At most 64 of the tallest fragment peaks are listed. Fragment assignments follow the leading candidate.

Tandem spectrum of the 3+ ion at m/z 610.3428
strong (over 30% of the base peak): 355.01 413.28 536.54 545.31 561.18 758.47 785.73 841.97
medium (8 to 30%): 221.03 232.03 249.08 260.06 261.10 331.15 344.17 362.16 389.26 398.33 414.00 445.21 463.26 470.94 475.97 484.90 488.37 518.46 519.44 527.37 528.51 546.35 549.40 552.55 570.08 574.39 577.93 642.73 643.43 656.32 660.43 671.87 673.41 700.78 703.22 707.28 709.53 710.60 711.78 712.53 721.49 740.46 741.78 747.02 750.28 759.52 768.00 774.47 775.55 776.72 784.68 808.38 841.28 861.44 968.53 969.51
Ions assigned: y3 +KIE 389.26, y4 +V 488.37, y5 +G 545.31, y6 +Q 673.41, y7 +T 774.47, y8 +S 861.44, y10++ +PL 536.54, y15++ 785.73, b2 +C[+57.0215]V 260.06, b3 +A 331.15, b7 758.47, b9 +PL 968.53, b9++ 484.90, b16++ 841.97, b7-H2O 740.46, y5-H2O or y10-H2O++ 527.37, y5 13C 546.35, b7 13C 759.52, y7 13C 775.55, b9 13C 969.51
Putative peptide: C[+57.0215]VAVKTVPLSTQGVKIE
ID confidence: firm, 99%
Close rivals: none
Formula: C80H141N21O25S
Precursor error: -3.4 ppm
Matched intensity: 44%
Bond coverage: 10 of 16
Order not fixed by the main ion series: C1-V2, V4-V7, P8-L9, K15-I16

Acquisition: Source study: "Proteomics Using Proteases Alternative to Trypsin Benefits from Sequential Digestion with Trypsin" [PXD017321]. Organism of origin: Schizosaccharomyces pombe OY26. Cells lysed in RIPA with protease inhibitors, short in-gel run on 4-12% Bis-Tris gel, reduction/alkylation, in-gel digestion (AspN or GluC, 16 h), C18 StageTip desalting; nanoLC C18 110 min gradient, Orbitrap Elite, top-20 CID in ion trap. Protein digestion was performed with Glu-C. Fragmentation was carried out by CID, with LTQ Orbitrap Elite as the instrument. Expect fragment mass errors of up to 0.5 m/z.